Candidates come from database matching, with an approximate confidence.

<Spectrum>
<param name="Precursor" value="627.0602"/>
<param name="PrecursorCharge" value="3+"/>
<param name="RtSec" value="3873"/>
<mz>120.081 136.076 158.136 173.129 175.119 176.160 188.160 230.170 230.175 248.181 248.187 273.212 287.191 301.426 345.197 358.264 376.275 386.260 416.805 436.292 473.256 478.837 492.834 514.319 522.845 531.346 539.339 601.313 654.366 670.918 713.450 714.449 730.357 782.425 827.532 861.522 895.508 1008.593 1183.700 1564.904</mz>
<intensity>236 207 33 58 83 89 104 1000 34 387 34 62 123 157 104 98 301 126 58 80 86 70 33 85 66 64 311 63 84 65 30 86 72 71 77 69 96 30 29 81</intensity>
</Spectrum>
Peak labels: y1 = 376.275, y2 = 539.339, y3 = 654.366, y4 = 782.425, y5 = 895.508, y6 = 1008.593, b1 = 287.191, b2 = 386.260, b3 = 514.319, b4++ = 436.292, b5++ = 492.834, b8++ = 670.918, a2 = 358.264, immonium Y = 136.076, whole tag = 230.170
Match: [TMT6plex]-GVQK[TMT6plex]ILQDYK[TMT6plex]
Confidence in the match: 0.99
Modified residues: a TMT 6/10/11-plex tag on the N-terminus, a TMT 6/10/11-plex tag on K4 and a TMT 6/10/11-plex tag on K10
Mass error: +2.2 ppm
Cleavages seen: 9 of 9
Residues whose order the peaks leave open: none

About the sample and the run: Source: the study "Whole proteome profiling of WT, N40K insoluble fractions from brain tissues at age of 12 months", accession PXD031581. The sample analysed here came from Mus musculus. Experimental condition: run type: fraction series; material: hippocampus; time: 12 months of age; extract: RIPA-insoluble fraction (8 M urea, 2% SDS); tmt mix: wild type and N40K transgenic; fraction: 30. Proteins were digested with trypsin. MS/MS on Q Exactive HF, fragmentation by HCD.